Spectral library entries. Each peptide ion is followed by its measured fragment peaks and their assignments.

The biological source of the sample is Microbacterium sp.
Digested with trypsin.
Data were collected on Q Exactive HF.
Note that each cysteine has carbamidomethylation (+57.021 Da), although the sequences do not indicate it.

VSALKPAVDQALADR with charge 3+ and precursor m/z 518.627
[129.102, 100]
[1055.548, 33] y10
[175.120, 29] y1
[299.062, 25]
[159.113, 23] a2
[169.097, 18] b2-H2O
[361.182, 18] y3
[545.304, 17] y5
[474.268, 17] y4
[143.118, 17] int AV-CO
[187.108, 16] b2
[240.135, 13] b3-H2O
[242.187, 11] int LK
[656.335, 10] y6-NH3
[120.081, 9]
[673.362, 9] y6
[157.134, 8] int AL-CO
[258.146, 8] b3
[372.227, 8]
[167.056, 7]
[171.113, 7] int AV
[788.388, 7] y7
[141.103, 7]
[159.077, 6] int SA
[215.139, 5]
[415.039, 5]
[383.193, 5] int PAVD
[631.356, 3]
[185.129, 3] int AL
[344.976, 3]
[130.087, 3]
[133.061, 3]
[131.081, 3] int SA-CO
[273.119, 3] y2-NH3
[1038.518, 3] y10-NH3
[396.261, 3] int KPAV
[359.029, 3]
[111.092, 3]
[302.478, 2]
[668.417, 2]
Est. probability: 0.99

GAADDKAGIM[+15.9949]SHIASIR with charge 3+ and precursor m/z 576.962
[129.066, 100] b2
[446.272, 87] y4
[129.102, 79]
[559.356, 64] y5
[175.119, 61] y1
[783.450, 36] y7
[155.082, 34]
[200.103, 32] b3
[696.418, 21] y6
[866.489, 21] y8-CH4SO
[226.119, 19]
[159.113, 19]
[1036.587, 15] y10-CH4SO
[375.236, 15] y3
[930.485, 14] y8
[648.295, 14]
[302.098, 13] int ADD
[533.271, 9]
[244.129, 9] int DK
[1100.605, 7]
[197.105, 7]
[212.744, 7]
[942.540, 7]
[786.361, 7]
[341.147, 7]
[136.076, 7]
[534.268, 6]
[599.358, 6]
[1107.625, 6] y11-CH4SO
[158.093, 6] y1-NH3
[799.397, 6] b9
[785.347, 6]
[187.071, 6] int AD
[486.259, 5]
[501.232, 5]
[430.199, 5]
[487.280, 5]
Est. probability: 0.99

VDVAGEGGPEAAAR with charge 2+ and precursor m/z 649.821
[914.432, 100] y10
[728.370, 95] y8
[985.469, 76] y11
[215.102, 73] b2
[314.171, 49] b3
[671.348, 27] y7
[187.108, 25] a2
[614.324, 25] y6
[129.102, 21]
[857.411, 19] y9
[286.139, 19] int DVA
[171.113, 18] int VA
[388.230, 18] y4
[343.162, 17] int DVAG
[143.118, 10] int VA-CO
[213.039, 9]
[1084.539, 9] y12
[187.070, 8] int GE
[129.066, 6] int AG
[258.111, 6]
[175.118, 6] y1
[720.801, 6]
[472.207, 5]
[317.191, 5] y3
[115.088, 5]
Est. probability: 0.99

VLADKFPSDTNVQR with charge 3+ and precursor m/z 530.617
[916.448, 100] y8
[185.165, 97] a2
[129.102, 90]
[462.235, 34] int ADKF
[213.160, 25] b2
[1063.513, 20] y9
[244.130, 16] int DK
[226.119, 16]
[444.225, 16]
[617.333, 14] y5
[315.168, 12] int ADK
[297.155, 11]
[175.119, 9] y1
[819.395, 9] y7
[575.319, 8]
[391.197, 7] int DKF
[899.427, 7] y8-NH3
[434.241, 7]
[732.364, 4] y6
[231.149, 4]
[303.177, 4] y2
[120.081, 4] immonium F
[516.292, 3] y4
[213.693, 3]
[557.303, 3]
[300.157, 2] int LAD
[419.196, 2]
[402.242, 2] y3
[898.439, 2] y8-H2O
Est. probability: 0.99